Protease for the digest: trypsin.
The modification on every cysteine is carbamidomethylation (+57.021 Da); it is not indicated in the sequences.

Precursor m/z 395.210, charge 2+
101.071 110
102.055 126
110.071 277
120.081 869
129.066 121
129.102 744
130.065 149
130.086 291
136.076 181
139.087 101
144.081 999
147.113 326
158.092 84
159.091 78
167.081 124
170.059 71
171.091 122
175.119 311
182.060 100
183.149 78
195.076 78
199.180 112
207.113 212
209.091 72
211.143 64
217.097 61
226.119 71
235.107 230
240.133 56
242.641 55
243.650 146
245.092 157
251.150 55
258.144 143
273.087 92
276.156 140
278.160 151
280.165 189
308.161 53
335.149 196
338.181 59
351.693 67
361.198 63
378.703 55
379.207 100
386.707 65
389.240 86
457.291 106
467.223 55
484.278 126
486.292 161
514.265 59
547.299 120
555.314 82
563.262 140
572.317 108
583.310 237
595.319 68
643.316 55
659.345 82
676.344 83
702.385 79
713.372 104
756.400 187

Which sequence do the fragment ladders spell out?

Precursor at m/z 395.210 and 2+, hence neutral mass 788.405 Da.

The y ladder begins at 19.018 (water plus a proton) and is read from the C-terminus:
y1 147.113: +128.095 = K
y2 276.156: +129.043 = E
y3 389.240: +113.084 = L/I
y4 486.292: +97.052 = P
y5 555.314: +69.022 = S(-18.01)
y6 702.385: +147.071 = F
MH+ exceeds the last y ion by 87.03, corresponding to S

b ladder, starting at 1.007 for a proton, read from the N-terminus:
b2 235.107: +234.100 = maybe A + Y, or F + S, or H + P; order not shown
b 514.265: +279.158 = a gap that this step does not resolve
b 643.316: +129.051 = E
Whole peptide (MH+, less water) minus the last b ion: 128.09 = K

matched_peptide = SFS(-h2o)PLEK; calculated_mass = 788.407 Da. Note that the steps do not separate L from I.

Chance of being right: 90%
Annotated peaks: 102.055 [immonium E] | 120.081 [immonium F] | 129.102 [y1-H2O] | 130.086 [y1-NH3] | 147.113 [y1] | 207.113 [a2] | 217.097 [b2-H2O] | 235.107 [b2] | 243.650 [y4++] | 258.144 [y2-H2O] | 276.156 [y2] | 278.160 [y5++] | 280.165 [int(S(-h2o)PL)] | 351.693 [y6++] | 389.240 [y3] | 486.292 [y4] | 514.265 [b5] | 555.314 [y5] | 643.316 [b6] | 702.385 [y6]